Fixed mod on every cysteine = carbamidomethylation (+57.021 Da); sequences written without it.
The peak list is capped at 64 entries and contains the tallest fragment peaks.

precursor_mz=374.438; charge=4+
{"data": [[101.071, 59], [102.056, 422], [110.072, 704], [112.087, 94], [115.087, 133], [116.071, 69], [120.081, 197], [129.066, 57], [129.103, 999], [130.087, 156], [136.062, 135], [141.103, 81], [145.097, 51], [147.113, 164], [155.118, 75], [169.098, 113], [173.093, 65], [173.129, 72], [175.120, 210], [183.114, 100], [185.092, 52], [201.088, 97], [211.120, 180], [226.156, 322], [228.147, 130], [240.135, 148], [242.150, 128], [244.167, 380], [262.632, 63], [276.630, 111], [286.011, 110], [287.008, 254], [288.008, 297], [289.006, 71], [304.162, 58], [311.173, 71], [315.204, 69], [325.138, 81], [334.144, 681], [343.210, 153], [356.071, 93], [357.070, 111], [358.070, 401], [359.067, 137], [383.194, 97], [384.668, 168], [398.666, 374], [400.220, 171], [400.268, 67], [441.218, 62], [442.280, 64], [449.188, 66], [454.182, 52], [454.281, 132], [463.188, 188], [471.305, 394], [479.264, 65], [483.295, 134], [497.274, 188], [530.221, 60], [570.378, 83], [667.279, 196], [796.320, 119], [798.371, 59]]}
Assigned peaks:
147.11 y1 +K
244.17 y2 +P
400.27 y3 +R
471.31 y4 +A
570.38 y5 +V
276.63 b4++
667.28 b5 +D
334.14 b5++
796.32 b6 +E
398.67 b6++
463.19 b7++ +E
129.10 y1-H2O
130.09 y1-NH3
226.16 y2-H2O
454.28 y4-NH3
325.14 b5-H2O++
454.18 b7-H2O++
530.22 REED internal
102.06 imm. E
110.07 imm. H
112.09 imm. R-NH3
ID: HREEDEEVARPK
Confidence in the match: confident
Alternative assignments: none found
Elemental formula: C61H99N21O23; Bonds covered: 8 of 11; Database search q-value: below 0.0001; Protein: Transcription elongation factor spt-6 (spt-6, Q8NIV6); Location: 180-191

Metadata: The sample is from Neurospora crassa. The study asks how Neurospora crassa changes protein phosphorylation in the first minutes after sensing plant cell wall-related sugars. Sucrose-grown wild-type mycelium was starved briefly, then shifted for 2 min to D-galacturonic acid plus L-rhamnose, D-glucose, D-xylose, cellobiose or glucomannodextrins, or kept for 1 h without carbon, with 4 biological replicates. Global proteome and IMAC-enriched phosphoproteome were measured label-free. The sample: strain: FGSC 2489; genotype: wild type; medium: Vogel's salts, pre-grown on 2% sucrose; treatment: cellobiose; dose: 0.5%; time: 2 minute. Enzyme: trypsin. Which instrument? Q Exactive.